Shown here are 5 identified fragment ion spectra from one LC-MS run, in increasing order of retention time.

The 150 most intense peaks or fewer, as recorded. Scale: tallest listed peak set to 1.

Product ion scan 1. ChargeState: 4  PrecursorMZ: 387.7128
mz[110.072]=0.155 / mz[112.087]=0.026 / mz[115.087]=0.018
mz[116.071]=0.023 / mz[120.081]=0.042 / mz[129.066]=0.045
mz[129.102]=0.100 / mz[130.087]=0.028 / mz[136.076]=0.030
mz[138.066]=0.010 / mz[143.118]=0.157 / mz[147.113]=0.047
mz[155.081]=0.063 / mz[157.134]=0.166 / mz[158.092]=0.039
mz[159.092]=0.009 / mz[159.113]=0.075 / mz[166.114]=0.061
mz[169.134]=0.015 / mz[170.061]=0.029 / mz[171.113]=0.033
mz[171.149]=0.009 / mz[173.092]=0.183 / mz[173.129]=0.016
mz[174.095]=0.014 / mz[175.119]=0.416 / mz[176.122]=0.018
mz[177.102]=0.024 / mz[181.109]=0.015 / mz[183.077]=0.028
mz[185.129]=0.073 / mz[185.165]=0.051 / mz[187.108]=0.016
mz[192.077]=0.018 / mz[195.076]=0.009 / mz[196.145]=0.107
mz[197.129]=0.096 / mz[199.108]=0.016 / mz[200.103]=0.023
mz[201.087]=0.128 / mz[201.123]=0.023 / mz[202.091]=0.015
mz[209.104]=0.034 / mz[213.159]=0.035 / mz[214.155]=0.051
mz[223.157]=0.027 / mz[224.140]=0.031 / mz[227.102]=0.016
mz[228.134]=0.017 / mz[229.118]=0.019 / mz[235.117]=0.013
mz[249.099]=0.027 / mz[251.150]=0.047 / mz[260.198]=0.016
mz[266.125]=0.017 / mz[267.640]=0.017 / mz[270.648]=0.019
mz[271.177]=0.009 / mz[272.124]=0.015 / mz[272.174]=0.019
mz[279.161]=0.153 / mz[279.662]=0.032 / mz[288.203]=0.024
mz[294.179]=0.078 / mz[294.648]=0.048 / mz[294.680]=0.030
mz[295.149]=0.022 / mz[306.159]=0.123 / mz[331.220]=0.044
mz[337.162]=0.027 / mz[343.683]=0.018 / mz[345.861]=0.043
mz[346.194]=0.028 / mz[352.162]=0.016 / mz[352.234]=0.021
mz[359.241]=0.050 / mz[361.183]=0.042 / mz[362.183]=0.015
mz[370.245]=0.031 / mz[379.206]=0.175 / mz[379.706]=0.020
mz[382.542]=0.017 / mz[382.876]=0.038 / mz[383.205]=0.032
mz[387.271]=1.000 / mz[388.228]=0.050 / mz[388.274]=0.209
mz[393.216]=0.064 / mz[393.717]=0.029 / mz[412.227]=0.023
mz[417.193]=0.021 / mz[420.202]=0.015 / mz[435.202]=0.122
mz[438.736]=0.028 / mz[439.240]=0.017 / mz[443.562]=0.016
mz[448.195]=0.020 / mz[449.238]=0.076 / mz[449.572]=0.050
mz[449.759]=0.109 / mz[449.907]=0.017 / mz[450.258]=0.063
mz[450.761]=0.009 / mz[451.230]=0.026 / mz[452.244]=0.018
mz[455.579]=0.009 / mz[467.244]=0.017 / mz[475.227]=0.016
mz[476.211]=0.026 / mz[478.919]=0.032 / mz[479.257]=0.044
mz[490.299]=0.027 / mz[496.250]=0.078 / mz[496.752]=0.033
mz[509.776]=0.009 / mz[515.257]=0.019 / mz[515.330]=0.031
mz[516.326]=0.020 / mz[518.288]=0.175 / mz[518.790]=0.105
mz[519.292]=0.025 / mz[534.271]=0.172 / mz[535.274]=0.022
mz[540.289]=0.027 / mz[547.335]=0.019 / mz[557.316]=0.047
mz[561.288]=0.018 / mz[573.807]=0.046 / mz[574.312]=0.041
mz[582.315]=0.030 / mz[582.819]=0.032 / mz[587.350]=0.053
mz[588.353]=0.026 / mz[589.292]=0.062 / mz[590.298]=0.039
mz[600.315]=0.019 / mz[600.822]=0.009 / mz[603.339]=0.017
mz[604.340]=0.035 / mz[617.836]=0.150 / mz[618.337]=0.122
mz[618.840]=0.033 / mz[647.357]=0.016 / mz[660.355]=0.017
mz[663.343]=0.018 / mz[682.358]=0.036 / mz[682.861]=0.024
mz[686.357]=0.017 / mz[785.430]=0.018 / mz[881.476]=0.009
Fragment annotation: 110.072 H immonium, 112.087 R-NH3 immonium, 157.134 a2, 158.092 y1-NH3, 166.114 y2++, 175.119 y1, 176.122 y1 isotope, 185.129 b2, 270.648 y4-NH3++, 272.124 internal AEA, 279.161 y4++, 279.662 y4++ isotope, 331.220 y2, 337.162 internal AQH, 343.683 y5++, 345.861 y8+++, 346.194 y8+++ isotope, 379.206 internal QHL, 383.205 internal PER, 393.216 y6++, 393.717 y6++ isotope, 412.227 y10+++, 449.759 y7++, 450.258 y7++ isotope, 450.761 y7++ 2nd isotope, 478.919 y12+++, 479.257 y12+++ isotope, 509.776 y8-NH3++, 518.288 y8++, 518.790 y8++ isotope, 519.292 y8++ 2nd isotope, 540.289 y4-NH3, 557.316 y4, 573.807 y9-NH3++, 574.312 y9-NH3++ isotope, 582.315 y9++, 582.819 y9++ isotope, 617.836 y10++, 618.337 y10++ isotope, 618.840 y10++ 2nd isotope, 682.358 y11++, 682.861 y11++ isotope, 686.357 y5, 785.430 y6, 881.476 y7-NH3
Rank 1: IAEAQHLVEPERR
Probability correct: 99%
Explained intensity: 36%
Source protein: Adventurous gliding motility protein AgmK (agmK, Q1D2V1)
Order not fixed by the main ion series: P10-E11

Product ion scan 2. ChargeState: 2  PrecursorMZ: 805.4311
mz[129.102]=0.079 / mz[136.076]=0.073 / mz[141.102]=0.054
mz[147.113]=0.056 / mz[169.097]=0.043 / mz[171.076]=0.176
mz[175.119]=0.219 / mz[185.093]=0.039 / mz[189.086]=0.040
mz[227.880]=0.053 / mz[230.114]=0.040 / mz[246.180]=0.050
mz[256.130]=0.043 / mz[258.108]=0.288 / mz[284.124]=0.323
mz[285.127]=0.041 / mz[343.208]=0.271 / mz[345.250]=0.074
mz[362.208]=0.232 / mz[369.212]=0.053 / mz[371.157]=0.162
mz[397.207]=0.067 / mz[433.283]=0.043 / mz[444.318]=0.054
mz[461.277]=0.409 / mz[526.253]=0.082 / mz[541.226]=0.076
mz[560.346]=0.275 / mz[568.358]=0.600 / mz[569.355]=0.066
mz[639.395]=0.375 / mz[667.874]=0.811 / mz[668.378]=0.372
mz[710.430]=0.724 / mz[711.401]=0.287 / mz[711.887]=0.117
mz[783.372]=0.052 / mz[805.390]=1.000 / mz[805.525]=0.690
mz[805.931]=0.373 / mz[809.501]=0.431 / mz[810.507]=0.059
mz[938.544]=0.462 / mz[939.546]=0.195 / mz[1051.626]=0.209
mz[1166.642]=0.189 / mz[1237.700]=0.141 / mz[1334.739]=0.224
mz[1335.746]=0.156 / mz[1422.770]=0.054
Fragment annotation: 141.102 internal PA-CO, 169.097 internal PA, 171.076 b2-H2O, 175.119 y1, 185.093 internal SP, 189.086 b2, 256.130 internal SPA, 258.108 b3-H2O, 284.124 internal PAD, 285.127 internal PAD isotope, 343.208 y3, 371.157 internal SPAD, 397.207 internal PADL, 526.253 internal PADLE, 541.226 b6-H2O, 568.358 y5, 639.395 y6, 667.874 y13++, 668.378 y13++ isotope, 710.430 y7, 809.501 y8, 810.507 y8 isotope, 938.544 y9, 939.546 y9 isotope, 1051.626 y10, 1166.642 y11, 1237.700 y12, 1334.739 y13, 1335.746 y13 isotope
Rank 1: STSPADLEVAAPKPAR
Probability correct: 99%
Explained intensity: 62%
Source protein: histidine kinase (MXAN_6735, Q1CXM1)
Order not fixed by the main ion series: S1-T2, P12-K13, P14-A15

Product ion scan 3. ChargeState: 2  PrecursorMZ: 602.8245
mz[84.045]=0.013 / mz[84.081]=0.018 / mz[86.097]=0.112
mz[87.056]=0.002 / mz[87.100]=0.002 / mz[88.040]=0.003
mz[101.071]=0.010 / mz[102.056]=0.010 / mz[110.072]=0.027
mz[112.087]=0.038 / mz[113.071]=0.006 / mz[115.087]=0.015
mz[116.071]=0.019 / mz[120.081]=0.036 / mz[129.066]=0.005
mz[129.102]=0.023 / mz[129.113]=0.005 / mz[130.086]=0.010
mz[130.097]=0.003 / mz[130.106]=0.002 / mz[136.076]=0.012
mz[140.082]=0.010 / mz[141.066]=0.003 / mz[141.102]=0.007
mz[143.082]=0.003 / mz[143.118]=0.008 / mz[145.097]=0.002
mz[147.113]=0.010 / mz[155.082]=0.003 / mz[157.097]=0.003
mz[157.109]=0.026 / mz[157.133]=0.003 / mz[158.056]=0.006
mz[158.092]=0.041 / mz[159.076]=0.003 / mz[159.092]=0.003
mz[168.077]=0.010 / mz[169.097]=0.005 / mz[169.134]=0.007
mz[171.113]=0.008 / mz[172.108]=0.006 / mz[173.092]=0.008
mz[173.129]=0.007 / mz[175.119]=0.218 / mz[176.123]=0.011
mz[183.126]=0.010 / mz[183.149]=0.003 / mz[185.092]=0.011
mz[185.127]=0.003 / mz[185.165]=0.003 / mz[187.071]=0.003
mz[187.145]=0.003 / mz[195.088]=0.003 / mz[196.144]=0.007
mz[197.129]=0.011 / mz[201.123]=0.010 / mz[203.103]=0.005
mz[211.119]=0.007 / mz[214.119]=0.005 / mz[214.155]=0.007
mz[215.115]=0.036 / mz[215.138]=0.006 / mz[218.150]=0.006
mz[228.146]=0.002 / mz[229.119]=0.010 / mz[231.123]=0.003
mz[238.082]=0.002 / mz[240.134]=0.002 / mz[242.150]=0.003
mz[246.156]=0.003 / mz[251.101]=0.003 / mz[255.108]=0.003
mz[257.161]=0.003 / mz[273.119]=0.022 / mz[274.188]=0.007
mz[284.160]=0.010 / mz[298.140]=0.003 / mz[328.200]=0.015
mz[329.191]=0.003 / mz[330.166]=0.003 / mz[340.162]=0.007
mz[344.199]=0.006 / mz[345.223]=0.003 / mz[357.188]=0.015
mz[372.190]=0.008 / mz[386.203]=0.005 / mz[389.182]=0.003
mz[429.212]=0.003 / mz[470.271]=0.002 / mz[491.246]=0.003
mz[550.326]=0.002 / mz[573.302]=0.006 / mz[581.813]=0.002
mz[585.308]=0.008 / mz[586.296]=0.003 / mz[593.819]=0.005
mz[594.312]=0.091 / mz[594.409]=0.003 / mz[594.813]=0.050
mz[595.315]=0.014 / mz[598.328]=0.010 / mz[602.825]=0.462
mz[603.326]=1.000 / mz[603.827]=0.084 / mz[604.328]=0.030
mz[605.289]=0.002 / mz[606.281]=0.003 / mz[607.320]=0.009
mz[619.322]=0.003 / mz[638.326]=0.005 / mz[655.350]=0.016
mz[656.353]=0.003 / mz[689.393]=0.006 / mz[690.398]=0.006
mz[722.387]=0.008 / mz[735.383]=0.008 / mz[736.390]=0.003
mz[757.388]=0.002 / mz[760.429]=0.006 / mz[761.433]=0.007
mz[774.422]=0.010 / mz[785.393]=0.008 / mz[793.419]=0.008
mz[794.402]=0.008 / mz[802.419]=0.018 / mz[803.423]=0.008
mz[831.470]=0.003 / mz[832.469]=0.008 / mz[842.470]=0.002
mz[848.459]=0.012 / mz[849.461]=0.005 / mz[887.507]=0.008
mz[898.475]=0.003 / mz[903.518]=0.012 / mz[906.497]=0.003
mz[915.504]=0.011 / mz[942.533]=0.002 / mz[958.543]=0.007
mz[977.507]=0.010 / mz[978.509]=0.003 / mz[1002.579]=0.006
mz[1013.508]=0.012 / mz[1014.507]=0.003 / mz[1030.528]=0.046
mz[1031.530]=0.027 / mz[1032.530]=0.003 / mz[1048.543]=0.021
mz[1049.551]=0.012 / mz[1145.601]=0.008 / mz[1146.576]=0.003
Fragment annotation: 84.045 E-H2O immonium, 86.097 L/I immonium, 87.100 L/I immonium isotope, 88.040 D immonium, 101.071 Q immonium, 102.056 E immonium, 112.087 R-NH3 immonium, 120.081 F immonium, 129.113 a1, 157.109 y1-H2O, 158.092 y1-NH3, 175.119 y1, 176.123 y1 isotope, 201.123 internal ID-CO, 211.119 b2-NH3, 214.155 internal LQ-CO, 228.146 b2, 229.119 internal ID, 242.150 internal LQ, 273.119 y2-NH3, 329.191 a3, 340.162 b3-NH3, 357.188 b3, 386.203 y3-NH3, 470.271 b4, 593.819 precursor-H2O++, 594.312 precursor-NH3++, 594.813 precursor-NH3++ isotope, 595.315 precursor-NH3++ 2nd isotope, 598.328 b5, 602.825 precursor++, 607.320 y5, 638.326 b6-NH3, 655.350 b6, 656.353 b6 isotope, 735.383 y6, 736.390 y6 isotope, 774.422 a7, 785.393 b7-NH3, 802.419 b7, 803.423 b7 isotope, 848.459 y7, 849.461 y7 isotope, 887.507 a8, 898.475 b8-NH3, 915.504 b8, 977.507 y8, 978.509 y8 isotope, 1013.508 b9-NH3, 1014.507 b9-NH3 isotope, 1030.528 b9, 1031.530 b9 isotope, 1032.530 b9 2nd isotope, 1048.543 y9, 1049.551 y9 isotope
Rank 1: RAELQGFIDR
Probability correct: 99%
Explained intensity: 47%
Source protein: Probable ATP-binding protein YbiT (MXAN_3339, Q1D735)
Order not fixed by the main ion series: none

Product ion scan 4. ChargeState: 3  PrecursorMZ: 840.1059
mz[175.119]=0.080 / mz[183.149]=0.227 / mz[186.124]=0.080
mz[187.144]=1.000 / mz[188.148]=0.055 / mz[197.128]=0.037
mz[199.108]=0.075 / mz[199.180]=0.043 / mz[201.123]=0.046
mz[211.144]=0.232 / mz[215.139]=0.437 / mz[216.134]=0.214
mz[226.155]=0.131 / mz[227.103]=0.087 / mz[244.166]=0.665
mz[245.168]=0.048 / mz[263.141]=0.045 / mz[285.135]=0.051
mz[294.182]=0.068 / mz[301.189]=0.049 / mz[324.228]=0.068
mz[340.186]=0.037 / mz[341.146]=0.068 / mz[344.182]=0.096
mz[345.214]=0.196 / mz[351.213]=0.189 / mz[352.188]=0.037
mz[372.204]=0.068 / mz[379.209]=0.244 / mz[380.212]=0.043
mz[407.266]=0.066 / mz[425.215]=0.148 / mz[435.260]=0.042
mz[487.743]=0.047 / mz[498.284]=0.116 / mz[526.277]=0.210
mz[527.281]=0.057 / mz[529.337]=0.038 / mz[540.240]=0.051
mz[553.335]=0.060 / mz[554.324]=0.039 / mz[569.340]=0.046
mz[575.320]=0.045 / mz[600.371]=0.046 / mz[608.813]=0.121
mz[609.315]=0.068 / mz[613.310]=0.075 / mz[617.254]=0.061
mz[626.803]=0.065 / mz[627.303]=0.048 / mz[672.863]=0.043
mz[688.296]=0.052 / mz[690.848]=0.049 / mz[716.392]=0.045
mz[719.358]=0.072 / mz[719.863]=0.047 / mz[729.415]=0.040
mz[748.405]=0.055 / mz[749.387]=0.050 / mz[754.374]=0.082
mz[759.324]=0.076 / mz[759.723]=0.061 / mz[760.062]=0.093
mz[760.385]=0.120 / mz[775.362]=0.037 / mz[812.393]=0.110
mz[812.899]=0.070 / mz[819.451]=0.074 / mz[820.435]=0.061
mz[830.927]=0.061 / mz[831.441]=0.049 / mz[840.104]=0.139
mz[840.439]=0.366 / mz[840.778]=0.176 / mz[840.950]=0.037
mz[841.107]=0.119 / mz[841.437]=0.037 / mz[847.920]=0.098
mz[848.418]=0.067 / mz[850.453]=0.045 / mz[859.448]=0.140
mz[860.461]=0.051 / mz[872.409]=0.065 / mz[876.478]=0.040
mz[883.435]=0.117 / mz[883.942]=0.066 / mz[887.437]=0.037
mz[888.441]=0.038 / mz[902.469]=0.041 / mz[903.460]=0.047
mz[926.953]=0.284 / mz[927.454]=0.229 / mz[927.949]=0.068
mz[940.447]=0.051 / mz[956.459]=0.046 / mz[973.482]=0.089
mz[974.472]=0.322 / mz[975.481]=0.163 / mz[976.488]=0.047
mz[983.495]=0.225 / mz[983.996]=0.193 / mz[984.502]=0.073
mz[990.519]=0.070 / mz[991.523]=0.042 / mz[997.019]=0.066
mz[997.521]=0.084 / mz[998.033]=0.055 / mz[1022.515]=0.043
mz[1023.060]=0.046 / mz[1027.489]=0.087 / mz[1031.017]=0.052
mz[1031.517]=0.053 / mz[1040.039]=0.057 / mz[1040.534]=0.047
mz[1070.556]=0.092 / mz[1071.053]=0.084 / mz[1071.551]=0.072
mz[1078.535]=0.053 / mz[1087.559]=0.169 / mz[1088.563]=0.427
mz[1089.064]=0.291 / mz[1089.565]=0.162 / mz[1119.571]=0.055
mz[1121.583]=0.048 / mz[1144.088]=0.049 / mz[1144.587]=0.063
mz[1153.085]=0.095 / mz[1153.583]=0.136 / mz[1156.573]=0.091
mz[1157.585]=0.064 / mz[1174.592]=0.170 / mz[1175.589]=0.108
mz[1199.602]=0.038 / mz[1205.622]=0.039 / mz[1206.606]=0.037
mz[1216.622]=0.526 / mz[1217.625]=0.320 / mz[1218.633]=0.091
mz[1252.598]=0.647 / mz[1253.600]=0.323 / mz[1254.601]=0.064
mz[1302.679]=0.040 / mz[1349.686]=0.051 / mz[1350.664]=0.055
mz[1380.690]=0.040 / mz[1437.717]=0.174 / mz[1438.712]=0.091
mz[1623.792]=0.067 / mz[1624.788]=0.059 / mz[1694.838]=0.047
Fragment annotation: 226.155 y2-H2O, 244.166 y2, 245.168 y2 isotope, 341.146 internal PEN, 345.214 y3, 351.213 a4, 379.209 b4, 380.212 b4 isotope, 487.743 b9++, 498.284 a5, 526.277 b5, 527.281 b5 isotope, 529.337 y5, 600.371 y6, 608.813 y11++, 609.315 y11++ isotope, 613.310 b6, 617.254 internal PENFE, 672.863 y12++, 688.296 internal PENFEA, 729.415 y7, 759.723 y20+++, 760.062 y20+++ isotope, 760.385 b7, 840.104 precursor+++, 840.439 precursor+++ isotope, 840.778 precursor+++ 2nd isotope, 841.107 precursor+++ 3rd isotope, 859.448 b8, 876.478 y8, 956.459 b9-H2O, 974.472 b9, 975.481 b9 isotope, 976.488 b9 2nd isotope, 990.519 y9, 991.523 y9 isotope, 997.019 y18++, 997.521 y18++ isotope, 1031.017 b19++, 1031.517 b19++ isotope, 1070.556 y19++, 1071.053 y19++ isotope, 1071.551 y19++ 2nd isotope, 1087.559 b10, 1119.571 y10, 1156.573 b11-H2O, 1157.585 b11-H2O isotope, 1174.592 b11, 1175.589 b11 isotope, 1199.602 y11-NH3, 1216.622 y11, 1217.625 y11 isotope, 1218.633 y11 2nd isotope, 1302.679 b12
Rank 1: AGLHFSFVDLSKPENFEAAITPK
Probability correct: 99%
Explained intensity: 40%
Source protein: Cys/Met metabolism PLP-dependent enzyme (MXAN_2035, Q1DAQ9)
Order not fixed by the main ion series: A1-L3, P22-K23
Likely co-fragmented peptide: TIEPIISAAWGKPQSWTLDSYR [z=3] - 175.119 y1, 215.139 b2, 344.182 b3, 425.215 y3, 540.240 y4, 754.374 y6, 1027.489 y8, 1252.598 y10, 1380.690 y11, 1437.717 y12, 1623.792 y13, 1694.838 y14

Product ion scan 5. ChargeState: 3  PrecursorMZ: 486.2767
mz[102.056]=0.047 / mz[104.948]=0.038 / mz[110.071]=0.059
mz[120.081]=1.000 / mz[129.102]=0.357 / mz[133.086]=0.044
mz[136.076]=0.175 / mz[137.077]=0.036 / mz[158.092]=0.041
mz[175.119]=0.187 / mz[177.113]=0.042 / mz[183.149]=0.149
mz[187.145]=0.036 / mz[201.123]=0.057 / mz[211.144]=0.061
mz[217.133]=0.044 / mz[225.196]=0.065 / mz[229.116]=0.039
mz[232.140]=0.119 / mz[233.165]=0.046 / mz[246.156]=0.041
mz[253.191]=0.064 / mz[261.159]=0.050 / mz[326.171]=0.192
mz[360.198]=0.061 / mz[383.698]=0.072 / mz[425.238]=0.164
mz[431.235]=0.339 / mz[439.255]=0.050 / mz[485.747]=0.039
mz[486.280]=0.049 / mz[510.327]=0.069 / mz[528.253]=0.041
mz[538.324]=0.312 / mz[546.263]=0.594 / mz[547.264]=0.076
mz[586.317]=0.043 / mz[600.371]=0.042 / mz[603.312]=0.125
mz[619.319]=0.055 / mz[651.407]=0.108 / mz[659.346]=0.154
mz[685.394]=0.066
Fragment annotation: 120.081 F immonium, 158.092 y1-NH3, 175.119 y1, 183.149 a2, 201.123 internal ID-CO, 211.144 b2, 229.116 internal ID, 232.140 y2, 233.165 internal LF-CO, 261.159 internal LF, 326.171 internal PID, 360.198 y3, 425.238 internal PIDV, 431.235 y4, 439.255 b4, 486.280 precursor+++, 510.327 a5, 528.253 y5-H2O, 538.324 b5, 546.263 y5, 547.264 y5 isotope, 651.407 b6, 659.346 y6, 685.394 internal PIDVLF
Rank 1: IPIDVLFLDAQGR
Probability correct: 99%
Explained intensity: 74%
Source protein: DUF192 domain-containing protein (MXAN_2045, Q1DAP9)
Order not fixed by the main ion series: I1-P2, I3-D4

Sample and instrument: organism=Myxococcus xanthus DK 1622. The sample: strain: DK1622 derivative. The digesting enzyme was trypsin. Measurements were performed with Q Exactive as the instrument.